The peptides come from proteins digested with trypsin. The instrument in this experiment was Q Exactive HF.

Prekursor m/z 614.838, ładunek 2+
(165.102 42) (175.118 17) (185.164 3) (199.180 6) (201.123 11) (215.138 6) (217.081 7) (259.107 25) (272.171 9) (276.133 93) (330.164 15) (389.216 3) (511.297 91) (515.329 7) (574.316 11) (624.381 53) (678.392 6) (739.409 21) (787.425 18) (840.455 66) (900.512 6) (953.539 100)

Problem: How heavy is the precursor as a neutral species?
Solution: Neutral mass = 2 × (m/z − 1.00728) = 1227.661 Da.

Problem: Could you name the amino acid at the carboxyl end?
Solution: Arginine, symbol R.

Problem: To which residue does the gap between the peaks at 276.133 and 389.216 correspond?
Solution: Between the peaks lies a gap of 113.083, matching leucine or isoleucine (L/I), for which the residue mass is 113.084.

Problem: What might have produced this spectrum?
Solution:
- FQLTDIPAAPR, firm

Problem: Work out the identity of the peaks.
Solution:
175.12 → y1
272.17 → y2
511.30 → y5
624.38 → y6
739.41 → y7
840.46 → y8
953.54 → y9
276.13 → b2
389.22 → b3
259.11 → b2-NH3
215.14 → int(LT)
217.08 → int(TD)
330.16 → int(LTD)

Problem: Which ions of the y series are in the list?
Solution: y1, y2, y5, y6, y7, y8 and y9.

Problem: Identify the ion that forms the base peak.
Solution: The ion y9 accounts for m/z 953.539: the last 9 residues (LTDIPAAPR), charge 1+.